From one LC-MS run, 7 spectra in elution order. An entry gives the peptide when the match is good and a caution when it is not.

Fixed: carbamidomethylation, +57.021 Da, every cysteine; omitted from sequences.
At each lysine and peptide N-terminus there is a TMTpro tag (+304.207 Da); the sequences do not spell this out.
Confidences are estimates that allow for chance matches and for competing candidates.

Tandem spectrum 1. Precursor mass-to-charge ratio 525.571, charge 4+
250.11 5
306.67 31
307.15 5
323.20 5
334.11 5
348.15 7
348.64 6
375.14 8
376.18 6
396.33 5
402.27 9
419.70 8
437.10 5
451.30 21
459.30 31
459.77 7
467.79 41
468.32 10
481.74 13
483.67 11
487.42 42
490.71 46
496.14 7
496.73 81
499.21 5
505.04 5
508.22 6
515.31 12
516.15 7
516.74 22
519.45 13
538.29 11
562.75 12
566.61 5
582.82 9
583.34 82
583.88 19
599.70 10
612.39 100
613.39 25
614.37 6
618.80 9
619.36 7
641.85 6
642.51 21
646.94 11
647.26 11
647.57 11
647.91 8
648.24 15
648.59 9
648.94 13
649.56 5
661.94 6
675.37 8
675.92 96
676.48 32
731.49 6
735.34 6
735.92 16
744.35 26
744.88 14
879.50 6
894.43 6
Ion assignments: [(402.27, "y3 +VQR"), (515.31, "y4 +L"), (612.39, "y5 +P"), (306.67, "y5++"), (375.14, "y6++ +H"), (467.79, "y8++ +AN"), (583.34, "b5++"), (618.80, "b6++ +A"), (675.92, "b7++ +N"), (744.35, "b8++ +H"), (496.73, "b8+++"), (642.51, "b12+++"), (613.39, "y5 iso1")]
Assignment: KILSDANHPLVQR
Est. probability: 85%
Alternative assignments: n/a
Modifications: only the fixed ones | Monoisotopic mass: 2098.2508 Da | Taxon: Streptomyces formicae | Order not shown by the fragments: K1-D5, V11-Q12

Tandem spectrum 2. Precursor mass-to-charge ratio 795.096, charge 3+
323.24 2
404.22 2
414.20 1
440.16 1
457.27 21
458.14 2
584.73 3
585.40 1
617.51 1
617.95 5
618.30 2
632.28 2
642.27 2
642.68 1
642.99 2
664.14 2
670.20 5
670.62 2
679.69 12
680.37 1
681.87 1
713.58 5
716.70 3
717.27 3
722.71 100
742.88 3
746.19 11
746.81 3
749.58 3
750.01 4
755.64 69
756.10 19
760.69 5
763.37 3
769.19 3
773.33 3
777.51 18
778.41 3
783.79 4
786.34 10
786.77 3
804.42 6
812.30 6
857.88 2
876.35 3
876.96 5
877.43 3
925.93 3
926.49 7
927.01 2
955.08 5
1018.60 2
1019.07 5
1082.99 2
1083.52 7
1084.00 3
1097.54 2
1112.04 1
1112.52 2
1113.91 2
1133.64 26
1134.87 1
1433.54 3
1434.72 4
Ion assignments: no ion series assigned
Assignment: no confident match

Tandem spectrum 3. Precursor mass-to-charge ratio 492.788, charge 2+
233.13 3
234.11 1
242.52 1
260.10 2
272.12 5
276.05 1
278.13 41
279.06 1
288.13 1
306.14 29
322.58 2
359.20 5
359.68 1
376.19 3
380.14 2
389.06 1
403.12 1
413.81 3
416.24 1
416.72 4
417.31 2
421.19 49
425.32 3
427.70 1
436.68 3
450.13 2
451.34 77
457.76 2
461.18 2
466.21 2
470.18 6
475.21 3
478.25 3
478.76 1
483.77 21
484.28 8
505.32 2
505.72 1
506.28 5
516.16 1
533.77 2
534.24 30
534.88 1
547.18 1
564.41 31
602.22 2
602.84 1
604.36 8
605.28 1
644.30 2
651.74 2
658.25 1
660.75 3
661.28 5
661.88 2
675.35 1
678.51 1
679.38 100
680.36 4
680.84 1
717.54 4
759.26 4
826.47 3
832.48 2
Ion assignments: no ion series assigned
Assignment: unidentified

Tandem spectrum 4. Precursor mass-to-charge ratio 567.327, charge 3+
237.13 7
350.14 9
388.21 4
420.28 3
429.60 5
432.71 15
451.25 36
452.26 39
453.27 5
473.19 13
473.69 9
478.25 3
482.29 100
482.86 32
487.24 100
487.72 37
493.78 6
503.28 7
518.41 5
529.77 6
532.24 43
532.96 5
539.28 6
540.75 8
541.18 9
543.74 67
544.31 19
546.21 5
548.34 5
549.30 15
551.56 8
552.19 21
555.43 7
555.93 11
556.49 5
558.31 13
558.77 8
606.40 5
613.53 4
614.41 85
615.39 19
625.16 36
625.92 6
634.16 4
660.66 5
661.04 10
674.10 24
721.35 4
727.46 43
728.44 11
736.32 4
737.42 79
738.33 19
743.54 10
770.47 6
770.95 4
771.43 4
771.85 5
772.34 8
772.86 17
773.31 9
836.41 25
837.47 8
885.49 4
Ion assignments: no ion series assigned
Assignment: no confident match

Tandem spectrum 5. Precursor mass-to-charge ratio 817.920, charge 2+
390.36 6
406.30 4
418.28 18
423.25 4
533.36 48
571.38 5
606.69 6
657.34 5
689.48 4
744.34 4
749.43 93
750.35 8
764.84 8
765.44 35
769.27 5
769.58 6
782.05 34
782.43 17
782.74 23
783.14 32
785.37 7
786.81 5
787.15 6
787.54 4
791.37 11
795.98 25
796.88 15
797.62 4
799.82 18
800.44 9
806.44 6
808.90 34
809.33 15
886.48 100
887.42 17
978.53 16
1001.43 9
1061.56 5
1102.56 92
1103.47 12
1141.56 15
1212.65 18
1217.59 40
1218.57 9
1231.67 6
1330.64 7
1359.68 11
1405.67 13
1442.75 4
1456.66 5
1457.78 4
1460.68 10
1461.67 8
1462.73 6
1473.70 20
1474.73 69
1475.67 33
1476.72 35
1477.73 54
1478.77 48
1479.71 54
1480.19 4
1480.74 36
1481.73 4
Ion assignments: no ion series assigned
Assignment: no peptide assigned

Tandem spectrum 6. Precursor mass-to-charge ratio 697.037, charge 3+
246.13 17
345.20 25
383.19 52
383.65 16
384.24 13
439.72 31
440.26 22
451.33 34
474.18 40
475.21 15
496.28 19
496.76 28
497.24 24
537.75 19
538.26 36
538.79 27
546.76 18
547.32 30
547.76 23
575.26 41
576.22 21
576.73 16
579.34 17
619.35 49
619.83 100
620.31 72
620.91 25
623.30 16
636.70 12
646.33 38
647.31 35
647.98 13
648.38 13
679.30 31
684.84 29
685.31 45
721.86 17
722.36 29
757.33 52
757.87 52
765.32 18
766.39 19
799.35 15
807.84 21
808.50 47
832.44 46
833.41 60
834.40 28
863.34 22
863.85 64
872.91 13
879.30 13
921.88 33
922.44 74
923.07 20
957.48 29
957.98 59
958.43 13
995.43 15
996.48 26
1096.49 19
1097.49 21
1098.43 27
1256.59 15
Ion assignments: no ion series assigned
Assignment: not identified

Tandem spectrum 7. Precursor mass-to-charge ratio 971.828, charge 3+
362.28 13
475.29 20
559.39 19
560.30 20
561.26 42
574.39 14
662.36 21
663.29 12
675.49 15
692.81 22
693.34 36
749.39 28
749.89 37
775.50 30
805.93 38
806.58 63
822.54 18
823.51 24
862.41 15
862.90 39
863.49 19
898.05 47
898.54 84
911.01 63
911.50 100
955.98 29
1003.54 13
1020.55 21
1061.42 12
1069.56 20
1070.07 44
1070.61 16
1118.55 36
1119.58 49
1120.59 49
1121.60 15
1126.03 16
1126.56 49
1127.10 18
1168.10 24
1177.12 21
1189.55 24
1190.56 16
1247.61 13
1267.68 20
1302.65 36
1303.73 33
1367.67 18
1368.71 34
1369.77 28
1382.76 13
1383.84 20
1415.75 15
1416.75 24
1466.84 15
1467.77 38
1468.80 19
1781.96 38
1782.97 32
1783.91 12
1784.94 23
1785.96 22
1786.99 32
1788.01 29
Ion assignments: no ion series assigned
Assignment: no peptide assigned

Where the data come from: Sample from Streptomyces formicae. Sample details: material: whole-cell biomass; medium: SFM agar; time: 5 days growth. Proteins were cut into peptides with trypsin. For these measurements the instrument was Orbitrap Eclipse and fragmentation was done by CID. Low-resolution MS/MS; allow 0.5 m/z on fragment masses.